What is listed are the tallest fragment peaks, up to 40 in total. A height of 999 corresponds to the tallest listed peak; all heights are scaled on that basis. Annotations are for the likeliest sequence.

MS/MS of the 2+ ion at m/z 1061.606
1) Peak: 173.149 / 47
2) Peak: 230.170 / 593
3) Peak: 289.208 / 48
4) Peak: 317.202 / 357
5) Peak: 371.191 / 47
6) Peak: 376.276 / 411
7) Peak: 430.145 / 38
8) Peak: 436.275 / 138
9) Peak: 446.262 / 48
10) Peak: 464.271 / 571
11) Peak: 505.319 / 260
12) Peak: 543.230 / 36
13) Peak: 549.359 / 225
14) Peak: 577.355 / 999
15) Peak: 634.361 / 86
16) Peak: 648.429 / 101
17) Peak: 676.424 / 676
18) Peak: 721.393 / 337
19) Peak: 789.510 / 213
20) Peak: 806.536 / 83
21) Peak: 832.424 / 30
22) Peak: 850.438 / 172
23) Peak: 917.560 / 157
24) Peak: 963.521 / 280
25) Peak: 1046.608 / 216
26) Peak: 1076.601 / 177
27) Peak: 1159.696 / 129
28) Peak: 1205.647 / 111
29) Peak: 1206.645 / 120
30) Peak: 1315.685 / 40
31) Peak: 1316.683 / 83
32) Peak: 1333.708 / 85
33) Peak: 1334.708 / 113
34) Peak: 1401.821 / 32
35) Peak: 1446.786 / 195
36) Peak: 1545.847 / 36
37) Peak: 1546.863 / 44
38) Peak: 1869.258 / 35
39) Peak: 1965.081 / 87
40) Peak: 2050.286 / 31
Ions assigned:
m/z 230.170: cleaved tag
m/z 289.208: a1
m/z 317.202: b1
m/z 371.191: int(LQE)
m/z 376.276: y1
m/z 436.275: a2
m/z 446.262: b2-H2O
m/z 464.271: b2
m/z 505.319: y2
m/z 549.359: a3
m/z 577.355: b3
m/z 634.361: y3
m/z 648.429: a4
m/z 676.424: b4
m/z 721.393: y4
m/z 789.510: b5
m/z 832.424: y5-H2O
m/z 850.438: y5
m/z 917.560: b6
m/z 963.521: y6
m/z 1046.608: b7
m/z 1076.601: y7
m/z 1159.696: b8
m/z 1205.647: y8
m/z 1206.645: y8 iso1
m/z 1315.685: y9-H2O
m/z 1316.683: y9-NH3
m/z 1333.708: y9
m/z 1334.708: y9 iso1
m/z 1401.821: b10
m/z 1446.786: y10
m/z 1545.847: y11
m/z 1546.863: y11 iso1
Sequence: [TMT6plex]-SFLVLQEILESEEK[TMT6plex]
Probability correct: 99%
Explained intensity: 95%
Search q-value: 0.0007
Protein's organism: Homo sapiens
Neutral mass: 2121.197 Da
Termini: one end was not made by the enzyme
Residues the ladder does not order: none

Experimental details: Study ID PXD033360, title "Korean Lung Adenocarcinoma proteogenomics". Species sampled: Homo sapiens. Cryo-pulverized tissue lysed in 8 M urea, reduced, alkylated, LysC/trypsin digested, TMT 10-plex labelled, high-pH reversed-phase fractionated (24 fractions), nanoLC C18 50 cm, 180 min gradient, Q Exactive DDA HCD. Recorded for this sample: material: lung tissue; clinical group: never-smoker lung adenocarcinoma without EGFR or ALK alteration; extract: tryptic peptides, high-pH reversed-phase fraction, global proteome; fraction: 5. Peptides were generated by digestion with trypsin. Instrument = Q Exactive; fragmentation = HCD.